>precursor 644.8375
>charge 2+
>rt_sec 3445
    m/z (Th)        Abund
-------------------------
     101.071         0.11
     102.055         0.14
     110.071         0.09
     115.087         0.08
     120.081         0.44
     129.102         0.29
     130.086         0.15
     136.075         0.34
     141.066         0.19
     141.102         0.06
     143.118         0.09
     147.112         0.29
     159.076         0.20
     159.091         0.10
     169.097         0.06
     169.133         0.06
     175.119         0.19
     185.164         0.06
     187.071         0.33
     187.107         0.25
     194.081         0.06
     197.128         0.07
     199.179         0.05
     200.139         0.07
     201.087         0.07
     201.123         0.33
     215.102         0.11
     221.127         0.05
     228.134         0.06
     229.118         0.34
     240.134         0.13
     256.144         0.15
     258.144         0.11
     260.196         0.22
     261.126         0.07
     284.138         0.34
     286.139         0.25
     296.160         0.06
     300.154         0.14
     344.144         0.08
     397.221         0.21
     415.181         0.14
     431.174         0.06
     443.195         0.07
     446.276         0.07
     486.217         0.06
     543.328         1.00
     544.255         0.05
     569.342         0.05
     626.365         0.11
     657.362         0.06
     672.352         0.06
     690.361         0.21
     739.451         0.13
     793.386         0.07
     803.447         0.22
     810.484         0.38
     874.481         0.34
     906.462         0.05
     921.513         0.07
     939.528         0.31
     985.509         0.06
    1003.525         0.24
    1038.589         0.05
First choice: ADVEALM(ox)PWLK
Match probability: 0.90
Formula: C59H93N13O17S | Calculated mass: 1287.6533 Da | Intensity explained: 57% | Bonds covered: 9 of 10 | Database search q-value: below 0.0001 | Protein: phosphoserine transaminase (PTTT1_LOCUS269, A0A8J9WZU8) | Species: Phaeodactylum tricornutum | Measured neutral mass: 1287.660 Da | Residues whose order the peaks leave open: A1-D2
Assigned peaks: {"147.112": "y1", "260.196": "y2", "446.276": "y3", "543.328": "y4", "690.361": "y5", "803.447": "y6", "874.481": "y7", "1003.525": "y8", "187.071": "b2", "286.139": "b3", "415.181": "b4", "486.217": "b5", "129.102": "y1-H2O", "130.086": "y1-NH3", "626.365": "y5-CH4SO", "739.451": "y6-CH4SO", "810.484": "y7-CH4SO", "939.528": "y8-CH4SO", "985.509": "y8-H2O", "1038.589": "y9-CH4SO", "159.076": "a2", "258.144": "a3", "300.154": "internal-VEA", "344.144": "internal-DVE", "397.221": "internal-PWL", "431.174": "internal-M(ox)PW", "544.255": "internal-LM(ox)PW", "102.055": "imm E", "159.091": "imm W"}

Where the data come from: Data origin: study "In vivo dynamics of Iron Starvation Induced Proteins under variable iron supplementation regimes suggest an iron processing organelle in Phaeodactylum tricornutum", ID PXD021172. The sample comes from Phaeodactylum tricornutum. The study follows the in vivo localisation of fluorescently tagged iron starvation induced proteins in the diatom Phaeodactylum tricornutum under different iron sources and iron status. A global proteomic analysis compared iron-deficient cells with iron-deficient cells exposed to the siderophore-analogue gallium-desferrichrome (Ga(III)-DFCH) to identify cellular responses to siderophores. Experimental condition: material: cells. Digestion enzyme: trypsin. The instrument in this experiment was Q Exactive Plus.